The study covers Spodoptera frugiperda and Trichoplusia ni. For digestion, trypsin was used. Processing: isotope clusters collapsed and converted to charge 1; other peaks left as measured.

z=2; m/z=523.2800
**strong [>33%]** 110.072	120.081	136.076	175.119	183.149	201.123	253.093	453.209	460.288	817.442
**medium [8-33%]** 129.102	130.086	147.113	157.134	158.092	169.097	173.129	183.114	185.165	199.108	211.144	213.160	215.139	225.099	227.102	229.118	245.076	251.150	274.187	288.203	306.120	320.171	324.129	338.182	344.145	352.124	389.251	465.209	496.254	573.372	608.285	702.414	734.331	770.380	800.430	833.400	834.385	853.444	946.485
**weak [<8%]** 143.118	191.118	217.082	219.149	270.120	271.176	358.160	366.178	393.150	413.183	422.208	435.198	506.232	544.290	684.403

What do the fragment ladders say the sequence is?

The precursor sits at m/z 523.2800 with charge 2+, so the neutral mass is 1044.545 Da.

For the y series, read from the C-terminus and start from water plus a proton (19.018):
y1 175.119: +156.101 = R
y2 288.203: +113.084 = L/I
y3 389.251: +101.048 = T
y4 460.288: +71.037 = A
y5 573.372: +113.084 = L/I
y6 702.414: +129.042 = E
y7 817.442: +115.028 = D
y8 946.485: +129.043 = E
From the final y ion to the whole peptide (MH+): 99.07 = V

b ladder, read from the N-terminal end, beginning with a proton (1.007):
b2 229.118: +228.111 = a gap (could be D + L/I, or E + V, or M + P, in either order)
b3 344.145: +115.027 = D

Calculated mass 1044.545 Da; matched peptide VEDEIATLR. Telling L from I takes more than these masses.

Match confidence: 99%
Peak identities:
158.092  y1-NH3
175.119  y1
201.123  a2
229.118  b2
271.176  y2-NH3
288.203  y2
344.145  b3
358.160  internal-DEI
389.251  y3
460.288  y4
573.372  y5
684.403  y6-H2O
702.414  y6
817.442  y7
946.485  y8